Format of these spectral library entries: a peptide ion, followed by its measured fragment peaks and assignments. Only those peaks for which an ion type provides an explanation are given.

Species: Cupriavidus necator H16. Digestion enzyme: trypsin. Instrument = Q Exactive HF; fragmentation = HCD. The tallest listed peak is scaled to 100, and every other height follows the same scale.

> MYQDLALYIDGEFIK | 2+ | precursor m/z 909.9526
136.076 39 imm(Y)
147.113 14 y1
229.118 10 int DL
233.165 37 int FI-CO
244.093 33 int QD
260.197 10 y2
261.160 17 int FI
267.116 83 a2
292.129 20 int YQ
295.111 28 b2
300.155 18 int DLA
357.177 18 int QDL
407.156 34 int YQD
407.265 22 y3
423.169 16 b3
428.214 12 int QDLA
449.166 9 int DGEF
520.240 10 int YQDL
538.197 39 b4
593.329 57 y5
708.356 39 y6
722.318 15 b6
753.896 11 y13-H2O^2
821.441 48 y7
984.504 100 y8
1097.589 85 y9
1168.625 100 y10
1281.711 25 y11
1396.738 46 y12
1507.771 13 y13-NH3
1524.792 12 y13
Assignment confidence: 99%

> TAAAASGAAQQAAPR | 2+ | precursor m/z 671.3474
115.086 3 int AA-CO
143.081 14 int AA
145.097 17 a2
173.092 43 b2
175.119 3 y1
214.118 6 int AAA
226.119 11 b3-H2O
244.129 56 b3
272.172 30 y2
287.171 5 a4
297.156 12 b4-H2O
315.166 31 b4
343.209 20 y3
358.207 3 a5
368.193 11 b5-H2O
386.204 4 b5
414.246 10 y4
455.225 3 b6-H2O
512.242 3 b7-H2O
542.305 14 y5
583.282 3 b8-H2O
724.369 3 y7-NH3
741.399 33 y7
812.434 19 y8
869.460 58 y9
956.491 100 y10
1027.528 56 y11
1098.568 24 y12
1169.594 4 y13
Assignment confidence: 99%

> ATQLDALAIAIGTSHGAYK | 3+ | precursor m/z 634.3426
136.076 80 imm(Y)
145.097 30 a2
147.113 10 y1
155.082 28 b2-H2O
157.134 18 int AL-CO
171.113 16 int IG
173.092 25 b2
185.129 19 int AL
230.114 10 int TQ
242.150 11 int QL
256.165 13 int ALA
283.140 32 b3-H2O
300.156 31 int LDA
301.150 15 b3
371.193 32 int DALA
438.236 12 y4
467.244 10 y9^2
502.762 11 y10^2
559.304 10 y11^2
575.295 15 y5
594.822 14 y12^2
662.327 12 y6
744.395 16 y15^2
763.374 17 y7
800.938 14 y16^2
801.444 21 y16^2+i
820.396 100 y8
856.462 11 y17-NH3^2
933.480 54 y9
1004.517 81 y10
1117.602 33 y11
1188.637 31 y12
Assignment confidence: 99%

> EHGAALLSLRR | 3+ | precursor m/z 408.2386
86.097 43 imm(L/I)
101.071 4 int GA-CO
102.055 1 a1
110.072 22 imm(H)
112.087 4 imm(R-NH3)
129.066 4 int GA
157.133 3 int AL-CO
158.092 3 y1-NH3
175.119 18 y1
185.128 2 int AL
200.103 7 int GAA
224.597 3 b5-H2O^2
239.113 1 a2
249.098 25 b2-H2O
267.109 14 b2
306.119 4 b3-H2O
313.187 2 int GAAL
365.225 36 y10^3
379.257 5 y6^2
402.235 38 parent-H2O^3
414.773 8 y7^2
448.194 4 b5-H2O
450.294 11 y8^2
478.804 100 y9^2
514.309 9 y4-NH3
531.338 3 y4
547.337 1 y10^2
561.278 1 b6-H2O
627.393 5 y5-NH3
644.419 2 y5
Assignment confidence: 99%

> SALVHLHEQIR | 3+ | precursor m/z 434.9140
102.055 1 imm(E)
110.072 38 imm(H)
131.082 100 a2
157.134 10 int AL-CO
159.077 39 b2
175.119 12 y1
185.129 5 int AL
185.165 15 int LV-CO
209.140 4 int VH-CO
213.160 2 int LV
223.156 13 int HL-CO
237.135 19 int VH
251.150 25 int HL
271.177 1 y2-NH3
272.161 7 b3
288.204 2 y2
341.685 10 y5^2
344.530 5 y8^3
350.219 29 int LVH
382.224 9 y9^3
398.227 8 y6^2
405.903 2 y10^3
416.262 9 y3
421.257 2 int ALVH
457.753 4 y7-H2O^2
458.248 1 y7-NH3^2
463.303 5 int LVHL
466.757 81 y7^2
487.277 1 int VHLH
507.781 1 y8-NH3^2
516.291 36 y8^2
545.304 22 y4
572.833 39 y9^2
608.351 9 y10^2
665.334 1 y5-NH3
682.363 61 y5
795.447 46 y6
932.507 11 y7
Assignment confidence: 99%

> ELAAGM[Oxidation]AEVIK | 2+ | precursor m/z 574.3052
84.045 4 imm(E-H2O)
84.081 14 imm(K-NH3)
86.097 35 imm(L/I)
102.055 8 a1
104.053 3 imm(M)
115.087 15 int AA-CO
129.066 5 int AG
129.102 17 y1-H2O
130.086 8 y1-NH3
143.082 14 int AA
147.113 23 y1
157.134 9 int LA-CO
185.128 6 int LA
200.103 4 int AAG
215.139 100 a2
225.124 14 b2-H2O
243.134 35 b2
260.197 12 y2
276.101 4 int AGM[Oxidation]
296.161 36 b3-H2O
300.156 4 int AEV
314.171 12 b3
350.206 3 y7-CH4SO^2
353.694 4 y6^2
359.265 8 y3
367.198 5 b4-H2O
382.204 6 y7^2
385.722 5 y8-CH4SO^2
405.144 3 int GM[Oxidation]AE
417.723 10 y8^2
421.243 3 y9-CH4SO^2
424.219 11 b5-H2O
453.241 6 y9^2
488.309 6 y4
559.345 19 y5
571.255 5 b6-H2O
642.382 3 y6-CH4SO
699.404 24 y7-CH4SO
706.377 18 y6
763.402 61 y7
770.441 17 y8-CH4SO
834.439 35 y8
841.478 24 y9-CH4SO
905.476 40 y9
Assignment confidence: 99%